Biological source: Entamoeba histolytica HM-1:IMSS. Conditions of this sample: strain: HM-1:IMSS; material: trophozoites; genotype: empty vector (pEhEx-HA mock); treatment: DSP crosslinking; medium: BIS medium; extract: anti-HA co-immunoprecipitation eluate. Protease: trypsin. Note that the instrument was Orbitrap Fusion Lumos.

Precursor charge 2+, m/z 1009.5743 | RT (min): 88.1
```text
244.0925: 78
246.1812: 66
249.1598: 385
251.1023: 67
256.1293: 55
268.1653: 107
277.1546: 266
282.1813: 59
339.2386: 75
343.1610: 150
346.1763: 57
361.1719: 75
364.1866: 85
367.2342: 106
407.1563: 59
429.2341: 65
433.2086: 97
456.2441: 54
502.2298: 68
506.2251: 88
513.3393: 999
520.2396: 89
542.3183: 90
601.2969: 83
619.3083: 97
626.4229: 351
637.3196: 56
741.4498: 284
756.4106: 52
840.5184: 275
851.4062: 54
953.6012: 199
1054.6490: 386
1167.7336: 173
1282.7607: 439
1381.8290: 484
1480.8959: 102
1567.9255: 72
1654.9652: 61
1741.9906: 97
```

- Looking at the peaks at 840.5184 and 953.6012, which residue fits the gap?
  gap=113.0828; residue=leucine or isoleucine (L/I); residue mass=113.0841

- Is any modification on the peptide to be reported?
  No, none.

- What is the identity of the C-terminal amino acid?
  The residue is lysine (K).

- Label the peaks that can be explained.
  y2 246.1812, y5 513.3393, y6 626.4229, y7 741.4498, y8 840.5184, y9 953.6012, y10 1054.6490, y11 1167.7336, y12 1282.7607, y13 1381.8290, y14 1480.8959, y15 1567.9255, y16 1654.9652, y17 1741.9906, b2 277.1546, b3 364.1866, b6 637.3196, b8 851.4062, b3-H2O 346.1763, b4-H2O 433.2086, b5-H2O 520.2396, b6-H2O 619.3083, a2 249.1598, int(YS) 251.1023, int(LPG) 268.1653, int(SSSV) 361.1719, int(PGLV) 367.2342, int(VDLT) 429.2341

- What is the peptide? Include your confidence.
  IYSSSVVDLTLVDLPGLVK, probability 99%

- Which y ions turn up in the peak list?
  y2, y5, y6, y7, y8, y9, y10, y11, y12, y13, y14, y15, y16 and y17.

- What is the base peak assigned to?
  The ion y5 accounts for m/z 513.3393: the last 5 residues (PGLVK), charge 1+.